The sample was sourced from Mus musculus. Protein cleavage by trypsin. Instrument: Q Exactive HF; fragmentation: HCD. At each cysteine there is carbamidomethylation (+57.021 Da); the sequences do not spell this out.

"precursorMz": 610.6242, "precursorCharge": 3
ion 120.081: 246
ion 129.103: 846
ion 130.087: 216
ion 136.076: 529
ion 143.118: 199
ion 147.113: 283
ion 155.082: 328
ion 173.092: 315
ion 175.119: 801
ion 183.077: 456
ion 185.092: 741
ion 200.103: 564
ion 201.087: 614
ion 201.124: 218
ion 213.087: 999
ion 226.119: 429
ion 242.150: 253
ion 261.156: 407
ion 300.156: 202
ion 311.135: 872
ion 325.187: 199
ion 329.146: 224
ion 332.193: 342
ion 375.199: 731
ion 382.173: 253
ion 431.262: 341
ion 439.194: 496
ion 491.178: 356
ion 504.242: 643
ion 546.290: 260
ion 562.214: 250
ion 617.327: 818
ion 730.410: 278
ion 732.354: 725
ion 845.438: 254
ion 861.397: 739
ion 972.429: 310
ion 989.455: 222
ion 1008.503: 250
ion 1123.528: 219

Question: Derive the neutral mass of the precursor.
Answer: (m/z − 1.00728) × 3 = 1828.851 Da.

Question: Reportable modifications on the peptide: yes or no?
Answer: No, none to report.

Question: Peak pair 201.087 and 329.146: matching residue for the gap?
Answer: Gap 128.059: glutamine (Q), residue mass 128.059.

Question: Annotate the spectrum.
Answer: 175.12: y1 | 375.20: y3 | 504.24: y4 | 617.33: y5 | 732.35: y6 | 861.40: y7 | 989.46: y8 | 201.09: b2 | 329.15: b3 | 972.43: y8-NH3 | 183.08: b2-H2O | 311.14: b3-H2O | 382.17: b4-H2O | 439.19: b5-H2O | 173.09: a2 | 200.10: internal-AQ | 242.15: internal-AGL

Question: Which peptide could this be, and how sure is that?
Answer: EAQAGLAEAQEDLEAER
Assignment confidence: 99%